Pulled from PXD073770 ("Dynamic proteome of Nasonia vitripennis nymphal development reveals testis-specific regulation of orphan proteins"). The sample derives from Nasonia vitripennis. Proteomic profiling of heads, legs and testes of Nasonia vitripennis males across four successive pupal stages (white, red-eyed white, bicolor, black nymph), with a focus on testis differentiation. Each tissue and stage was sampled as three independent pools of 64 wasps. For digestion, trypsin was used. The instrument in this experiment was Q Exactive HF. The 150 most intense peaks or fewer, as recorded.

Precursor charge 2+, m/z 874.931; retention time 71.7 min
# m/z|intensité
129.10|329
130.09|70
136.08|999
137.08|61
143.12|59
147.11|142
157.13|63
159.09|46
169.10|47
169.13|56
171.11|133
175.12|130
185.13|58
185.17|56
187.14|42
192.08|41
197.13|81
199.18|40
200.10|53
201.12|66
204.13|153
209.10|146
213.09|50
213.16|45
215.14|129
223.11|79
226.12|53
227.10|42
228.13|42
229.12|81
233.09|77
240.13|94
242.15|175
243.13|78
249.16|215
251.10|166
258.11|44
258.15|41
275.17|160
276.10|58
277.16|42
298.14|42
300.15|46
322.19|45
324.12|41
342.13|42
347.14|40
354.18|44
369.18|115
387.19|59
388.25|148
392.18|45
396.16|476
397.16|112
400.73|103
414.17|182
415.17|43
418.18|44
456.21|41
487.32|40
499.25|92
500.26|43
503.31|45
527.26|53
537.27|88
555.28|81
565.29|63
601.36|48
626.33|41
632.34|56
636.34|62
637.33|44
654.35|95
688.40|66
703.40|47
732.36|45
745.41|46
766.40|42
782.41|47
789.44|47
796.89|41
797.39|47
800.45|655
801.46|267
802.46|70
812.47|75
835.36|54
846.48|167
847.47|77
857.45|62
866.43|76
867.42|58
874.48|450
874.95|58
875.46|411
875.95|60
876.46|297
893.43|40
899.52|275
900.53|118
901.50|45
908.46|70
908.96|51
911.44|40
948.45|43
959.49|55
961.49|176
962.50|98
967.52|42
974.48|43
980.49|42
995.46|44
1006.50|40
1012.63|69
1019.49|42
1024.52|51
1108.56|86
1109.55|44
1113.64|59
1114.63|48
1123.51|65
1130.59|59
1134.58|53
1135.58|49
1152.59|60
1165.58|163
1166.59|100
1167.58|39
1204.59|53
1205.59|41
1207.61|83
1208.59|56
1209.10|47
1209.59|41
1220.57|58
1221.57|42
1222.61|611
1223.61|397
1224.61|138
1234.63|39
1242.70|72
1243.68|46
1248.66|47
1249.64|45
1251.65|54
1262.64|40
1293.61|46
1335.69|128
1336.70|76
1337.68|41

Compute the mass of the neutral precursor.
First m/z − 1.00728, then × 2: 1747.847 Da.

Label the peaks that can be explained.
- y1-18, 129.10
- y1-17, 130.09
- immonium Y, 136.08
- immonium Y 13C, 137.08
- int(IG-28), 143.12
- y1, 147.11
- int(LA-28), 157.13
- int(IG), 171.11
- int(LA), 185.13
- int(VL-28), 185.17
- y2, 204.13
- int(VL), 213.16
- a2, 223.11
- int(IGG), 228.13
- b2-18, 233.09
- int(LAG), 242.15
- int(YI-28), 249.16
- b2, 251.10
- y3-17, 258.15
- y3, 275.17
- int(YI), 277.16
- y4, 388.25
- b3-18, 396.16
- b3-18 13C, 397.16
- b3, 414.17
- b3 13C, 415.17
- y5, 487.32
- y6, 601.36
- y7, 688.40
- y8, 789.44
- y9, 846.48
- y9 13C, 847.47
- y10, 961.49
- y10 13C, 962.50
- y11, 1108.56
- y12, 1165.58
- y12 13C, 1166.59
- y13-18, 1204.59
- y13-18 13C, 1205.59
- y13, 1222.61
- y13 13C, 1223.61
- y13 13C2, 1224.61
- y14, 1335.69

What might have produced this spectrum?
YSYIGGFDGTSNVLAGK (firm)

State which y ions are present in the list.
y1, y2, y3, y4, y5, y6, y7, y8, y9, y10, y11, y12, y13 and y14.